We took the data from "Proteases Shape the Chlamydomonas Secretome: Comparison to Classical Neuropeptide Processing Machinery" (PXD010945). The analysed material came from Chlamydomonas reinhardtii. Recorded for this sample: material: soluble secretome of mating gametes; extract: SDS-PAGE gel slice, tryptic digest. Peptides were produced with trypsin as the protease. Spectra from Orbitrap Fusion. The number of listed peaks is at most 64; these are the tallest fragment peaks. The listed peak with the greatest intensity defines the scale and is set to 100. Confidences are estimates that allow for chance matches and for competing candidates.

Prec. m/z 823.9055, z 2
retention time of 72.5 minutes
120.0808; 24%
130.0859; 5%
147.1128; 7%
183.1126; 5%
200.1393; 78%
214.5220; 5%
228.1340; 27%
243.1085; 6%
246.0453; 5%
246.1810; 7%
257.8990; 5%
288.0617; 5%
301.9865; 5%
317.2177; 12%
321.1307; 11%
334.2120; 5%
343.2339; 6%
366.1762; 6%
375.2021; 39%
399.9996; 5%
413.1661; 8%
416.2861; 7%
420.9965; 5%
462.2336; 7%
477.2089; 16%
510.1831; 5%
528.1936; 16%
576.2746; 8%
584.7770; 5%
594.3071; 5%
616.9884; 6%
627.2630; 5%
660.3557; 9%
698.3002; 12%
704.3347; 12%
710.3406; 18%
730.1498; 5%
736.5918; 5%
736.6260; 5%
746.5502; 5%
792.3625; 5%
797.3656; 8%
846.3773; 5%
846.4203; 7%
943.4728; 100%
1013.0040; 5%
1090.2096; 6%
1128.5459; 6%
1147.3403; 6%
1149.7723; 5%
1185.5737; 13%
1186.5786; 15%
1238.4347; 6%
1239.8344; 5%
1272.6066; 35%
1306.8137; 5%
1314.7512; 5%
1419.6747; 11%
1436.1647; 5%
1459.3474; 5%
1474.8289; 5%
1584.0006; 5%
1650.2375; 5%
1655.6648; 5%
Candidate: NLFSGGQPGEEDVAVK 99%
Mods: none; Chemical formula: C71H111N19O26; Mass error: +1.0 ppm; Precursor neutral mass: 1645.796 Da; Residues whose order the peaks leave open: N1-L2, G9-E10, E11-D12
Matched peaks:
120.0808; 24% <Imm-F>
130.0859; 5% <y1-17>
147.1128; 7% <y1>
183.1126; 5% <?>
200.1393; 78% <a2>
214.5220; 5% <?>
228.1340; 27% <b2>
243.1085; 6% <internal-GGQ>
246.0453; 5% <?>
246.1810; 7% <y2>
257.8990; 5% <?>
288.0617; 5% <?>
301.9865; 5% <?>
317.2177; 12% <y3>
321.1307; 11% <?>
334.2120; 5% <?>
343.2339; 6% <?>
366.1762; 6% <?>
375.2021; 39% <b3>
399.9996; 5% <?>
413.1661; 8% <internal-PGEE>
416.2861; 7% <y4>
420.9965; 5% <?>
462.2336; 7% <b4>
477.2089; 16% <?>
510.1831; 5% <?>
528.1936; 16% <internal-PGEED>
576.2746; 8% <b6>
584.7770; 5% <y12-17(2+)>
594.3071; 5% <?>
616.9884; 6% <?>
627.2630; 5% <internal-PGEEDV>
660.3557; 9% <y6>
698.3002; 12% <?>
704.3347; 12% <b7>
710.3406; 18% <y14(2+)>
730.1498; 5% <?>
736.5918; 5% <?>
736.6260; 5% <?>
746.5502; 5% <?>
792.3625; 5% <?>
797.3656; 8% <?>
846.3773; 5% <?>
846.4203; 7% <y8>
943.4728; 100% <y9>
1013.0040; 5% <?>
1090.2096; 6% <?>
1128.5459; 6% <y11>
1147.3403; 6% <?>
1149.7723; 5% <?>
1185.5737; 13% <y12>
1186.5786; 15% <y12 13C>
1238.4347; 6% <?>
1239.8344; 5% <?>
1272.6066; 35% <y13>
1306.8137; 5% <?>
1314.7512; 5% <?>
1419.6747; 11% <y14>
1436.1647; 5% <?>
1459.3474; 5% <?>
1474.8289; 5% <?>
1584.0006; 5% <?>
1650.2375; 5% <?>
1655.6648; 5% <?>